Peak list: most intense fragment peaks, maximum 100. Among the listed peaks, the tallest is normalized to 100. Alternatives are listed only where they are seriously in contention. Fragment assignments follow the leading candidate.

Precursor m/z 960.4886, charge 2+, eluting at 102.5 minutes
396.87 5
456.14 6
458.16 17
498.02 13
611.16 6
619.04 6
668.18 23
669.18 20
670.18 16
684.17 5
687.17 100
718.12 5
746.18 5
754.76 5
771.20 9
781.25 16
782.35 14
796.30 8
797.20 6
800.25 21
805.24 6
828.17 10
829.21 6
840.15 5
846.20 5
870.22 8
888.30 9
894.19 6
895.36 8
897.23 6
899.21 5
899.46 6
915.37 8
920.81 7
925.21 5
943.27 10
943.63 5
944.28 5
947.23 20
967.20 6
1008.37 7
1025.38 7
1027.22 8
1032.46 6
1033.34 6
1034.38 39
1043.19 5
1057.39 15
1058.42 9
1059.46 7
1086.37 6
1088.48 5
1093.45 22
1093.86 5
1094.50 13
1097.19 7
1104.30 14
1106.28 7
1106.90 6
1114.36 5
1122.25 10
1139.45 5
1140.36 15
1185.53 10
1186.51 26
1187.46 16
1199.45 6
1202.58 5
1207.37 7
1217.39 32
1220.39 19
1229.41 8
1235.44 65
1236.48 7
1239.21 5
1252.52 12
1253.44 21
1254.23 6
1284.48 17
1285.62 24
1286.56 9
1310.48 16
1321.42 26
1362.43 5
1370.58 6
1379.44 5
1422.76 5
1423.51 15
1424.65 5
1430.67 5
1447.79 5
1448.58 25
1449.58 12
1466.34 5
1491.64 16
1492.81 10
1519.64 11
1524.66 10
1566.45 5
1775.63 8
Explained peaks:
- y3, 396.87
- b5-NH3, 456.14
- y4, 498.02
- y5, 611.16
- b6-NH3, 619.04
- y6, 668.18
- b7-NH3, 718.12
- y7, 781.25
- b8-NH3, 846.20
- b9-H2O, 1008.37
- y9, 1057.39
- y9 M+1, 1058.42
- b10-NH3, 1122.25
- b10, 1139.45
- y10, 1185.53
- b11-NH3, 1235.44
- b11-NH3 M+1, 1236.48
- b11, 1252.52
- y11, 1284.48
- b13, 1422.76
- y12-NH3, 1430.67
- y12, 1447.79
Suggested sequence: SQDAAYVQYLIGLTYSK (prob. 99%)
Calculated mass: 1918.9676 Da
Error: -2.6 ppm
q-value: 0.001
Order taken from the database: S1-A5, Y9-L10, Y15-K17

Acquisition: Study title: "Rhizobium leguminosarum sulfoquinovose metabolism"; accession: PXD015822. The sample was prepared from Rhizobium cf. leguminosarum. Conditions of this sample: material: whole cell lysate; treatment: sulfoquinovose. Cleavage enzyme: trypsin. Peptides were fragmented with CID and the spectra were recorded on LTQ Orbitrap Elite. Fragment m/z values are accurate only to about 0.5.